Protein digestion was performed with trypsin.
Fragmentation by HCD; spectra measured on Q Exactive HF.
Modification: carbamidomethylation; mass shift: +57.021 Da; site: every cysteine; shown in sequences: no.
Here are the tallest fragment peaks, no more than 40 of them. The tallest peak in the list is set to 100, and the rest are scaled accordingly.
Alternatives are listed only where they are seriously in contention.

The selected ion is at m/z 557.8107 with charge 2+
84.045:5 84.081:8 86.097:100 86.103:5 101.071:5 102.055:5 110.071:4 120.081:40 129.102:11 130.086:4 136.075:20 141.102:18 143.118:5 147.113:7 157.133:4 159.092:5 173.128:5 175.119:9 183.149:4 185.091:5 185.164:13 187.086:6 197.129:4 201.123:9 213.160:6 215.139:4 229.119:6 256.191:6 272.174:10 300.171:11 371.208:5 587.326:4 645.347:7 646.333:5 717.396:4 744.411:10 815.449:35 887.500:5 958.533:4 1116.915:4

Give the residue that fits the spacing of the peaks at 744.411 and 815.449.
Measured gap 71.038 versus residue mass 71.037: a match to alanine (A).

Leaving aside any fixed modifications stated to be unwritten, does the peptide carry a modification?
No modification to report.

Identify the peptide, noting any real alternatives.
LWAVLNGWR
Match probability: 0.95

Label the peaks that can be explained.
86.10 L/I immonium, 159.09 W immonium, 175.12 y1, 185.16 int. VL-CO, 213.16 int. VL, 272.17 a2, 300.17 b2, 371.21 b3, 645.35 y5, 744.41 y6, 815.45 y7

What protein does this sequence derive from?
Sorcin (SRI, P30626), residues 98 to 106.

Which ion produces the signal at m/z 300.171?
The ion observed at m/z 300.171 is b2. It represents the first 2 residues (LW), charge 1+.

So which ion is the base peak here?
Assignment for m/z 86.097: L/I immonium, i.e. the immonium ion of leucine or isoleucine.